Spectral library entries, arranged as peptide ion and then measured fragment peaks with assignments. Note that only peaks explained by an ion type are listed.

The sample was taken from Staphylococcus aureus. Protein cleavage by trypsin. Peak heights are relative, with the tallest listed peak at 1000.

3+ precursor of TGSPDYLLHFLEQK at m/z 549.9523
120.081  219 [F immonium]
129.103  471 [y1-H2O]
130.087  143 [y1-NH3]
131.082  358 [a2]
136.076  154 [Y immonium]
145.061  69 [int(GS)]
147.113  180 [y1]
157.098  91 [int(SP-CO)]
159.077  1000 [b2]
185.093  131 [int(SP)]
213.087  376 [int(PD)]
218.114  71 [a3]
246.109  233 [b3]
249.160  56 [int(YL-CO)]
251.103  69 [int(DY-CO)]
257.162  154 [y2-H2O]
258.145  263 [y2-NH3]
275.172  211 [y2]
277.155  58 [int(YL)]
279.098  96 [int(DY)]
282.109  108 [int(SPD-H2O)]
285.135  72 [int(HF)]
300.120  102 [int(SPD)]
376.151  344 [int(PDY)]
386.204  132 [y3-H2O]
392.181  54 [int(DYL)]
398.220  84 [int(LHF)]
401.217  141 [y6²⁺]
404.215  113 [y3]
457.759  73 [y7²⁺]
468.251  277 [y11³⁺]
489.235  172 [int(PDYL)]
514.305  58 [y8²⁺]
517.300  198 [y4]
527.259  84 [int(HFLE)]
595.834  250 [y9²⁺]
602.323  66 [int(PDYLL)]
653.347  207 [y10²⁺]
664.368  387 [y5]
693.367  47 [y11-NH3²⁺]
701.874  388 [y11²⁺]
739.380  91 [int(PDYLLH)]
745.387  75 [y12²⁺]
801.428  477 [y6]
914.512  307 [y7]
1027.596  160 [y8]
1190.662  87 [y9]
1305.685  70 [y10]
How sure: 0.99

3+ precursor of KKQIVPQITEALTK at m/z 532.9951
129.103  378 [b2²⁺]
130.087  102 [y1-NH3]
147.113  195 [y1]
198.124  89 [int(PQ-CO)]
215.140  59 [int(IT)]
226.119  438 [int(PQ)]
231.098  72 [int(TE)]
248.161  251 [y2]
257.198  83 [b2]
299.209  82 [b5²⁺]
302.135  163 [int(TEA)]
339.201  143 [int(PQI)]
347.735  55 [b6²⁺]
361.245  104 [y3]
385.257  61 [b3]
403.251  89 [b7-NH3²⁺]
411.764  255 [b7²⁺]
415.221  119 [int(ITEA)]
432.283  252 [y4]
468.309  64 [b8²⁺]
470.350  79 [a4]
492.276  329 [y9-NH3²⁺]
498.340  141 [b4]
500.789  614 [y9²⁺]
561.325  232 [y5]
569.418  77 [a5]
579.401  78 [b5-H2O]
580.386  127 [b5-NH3]
597.410  633 [b5]
644.365  66 [y6-H2O]
662.374  1000 [y6]
775.458  735 [y7]
822.522  289 [b7]
886.492  182 [y8-NH3]
903.518  179 [y8]
983.541  65 [y9-NH3]
1000.570  479 [y9]
How sure: 0.99

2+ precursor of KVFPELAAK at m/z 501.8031
70.066  76 [P immonium]
72.081  73 [V immonium]
84.045  39 [E-H2O immonium]
84.081  579 [K-NH3 immonium]
86.097  314 [L/I immonium]
101.108  60 [a1]
102.056  60 [E immonium]
120.081  83 [F immonium]
129.102  1000 [y1-H2O]
130.086  59 [y1-NH3]
147.113  143 [y1]
211.144  54 [b2-NH3]
218.150  45 [y2]
228.171  48 [b2]
271.176  165 [y3-H2O]
289.188  48 [y3]
314.685  23 [y6²⁺]
340.185  34 [int(PEL)]
357.226  32 [b3-H2O]
375.239  36 [b3]
402.270  37 [y4]
482.260  37 [int(PELAA)]
493.293  34 [p-NH3²⁺]
628.368  209 [y6]
775.437  201 [y7]
785.451  22 [b7]
874.506  76 [y8]
How sure: 0.99

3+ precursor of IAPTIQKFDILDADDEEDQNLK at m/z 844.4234
181.097  224 [int(PT-H2O)]
185.129  449 [b2]
187.071  135 [int(DA)]
199.108  329 [int(PT)]
200.140  177 [int(NL-CO)]
228.134  145 [int(NL)]
229.119  184 [int(DI)]
242.149  129 [int(IQ)]
374.242  285 [y3]
440.250  408 [int(PTIQ)]
485.272  138 [y4-NH3]
502.300  308 [y4]
568.347  220 [int(PTIQK)]
617.331  276 [y5]
746.370  447 [y6]
857.410  257 [y7-H2O]
875.409  566 [y7]
990.440  637 [y8]
1009.965  145 [y17-NH3²⁺]
1014.563  341 [b9]
1015.575  408 [b9 13C]
1105.471  937 [y9]
1127.653  242 [b10]
1174.075  439 [y20²⁺]
1176.513  680 [y10]
1291.531  1000 [y11]
1404.614  309 [y12]
How sure: 0.99